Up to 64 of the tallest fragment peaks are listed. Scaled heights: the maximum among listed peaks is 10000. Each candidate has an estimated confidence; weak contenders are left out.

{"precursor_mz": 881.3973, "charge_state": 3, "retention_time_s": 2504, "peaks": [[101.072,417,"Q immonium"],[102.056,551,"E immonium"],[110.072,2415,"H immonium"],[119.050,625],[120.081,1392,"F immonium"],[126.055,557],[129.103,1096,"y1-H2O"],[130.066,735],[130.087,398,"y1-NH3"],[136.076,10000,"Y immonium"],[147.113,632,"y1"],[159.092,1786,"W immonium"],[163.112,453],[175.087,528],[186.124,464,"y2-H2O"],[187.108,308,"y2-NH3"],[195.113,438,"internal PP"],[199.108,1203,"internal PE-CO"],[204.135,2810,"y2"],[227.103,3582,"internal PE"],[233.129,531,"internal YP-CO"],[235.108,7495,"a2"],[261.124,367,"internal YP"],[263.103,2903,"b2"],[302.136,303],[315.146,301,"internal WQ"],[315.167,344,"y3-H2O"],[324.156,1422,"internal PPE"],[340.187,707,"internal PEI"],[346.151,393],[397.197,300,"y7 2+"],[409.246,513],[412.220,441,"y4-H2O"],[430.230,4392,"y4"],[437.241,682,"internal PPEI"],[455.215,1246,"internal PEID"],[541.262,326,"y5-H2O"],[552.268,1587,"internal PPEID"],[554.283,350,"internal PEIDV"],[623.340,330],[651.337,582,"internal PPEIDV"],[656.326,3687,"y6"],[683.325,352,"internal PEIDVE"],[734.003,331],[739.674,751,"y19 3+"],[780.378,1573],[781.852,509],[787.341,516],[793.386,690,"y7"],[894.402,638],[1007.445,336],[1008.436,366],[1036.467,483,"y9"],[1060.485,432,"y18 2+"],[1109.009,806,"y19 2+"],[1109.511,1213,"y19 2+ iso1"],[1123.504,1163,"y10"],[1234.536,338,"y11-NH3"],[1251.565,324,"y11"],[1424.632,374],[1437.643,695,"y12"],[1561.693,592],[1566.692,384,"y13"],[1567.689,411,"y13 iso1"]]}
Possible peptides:
1. DFYPPEIDVEWQSNEHPEPEGK [99%]
Mods: none | Molecular formula: C119H164N28O41 | Theoretical neutral mass: 2641.1609 Da | Precursor error: +3.5 ppm | Matched intensity: 87% | Backbone bonds with an ion: 13 of 21 | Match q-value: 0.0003 | Taxon: Equus caballus

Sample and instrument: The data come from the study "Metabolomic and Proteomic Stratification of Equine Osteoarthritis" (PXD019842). Sample: Equus caballus. Sample conditions: material: synovial fluid; extract: native (no depletion). The sample was digested using trypsin. Recorded on Q Exactive.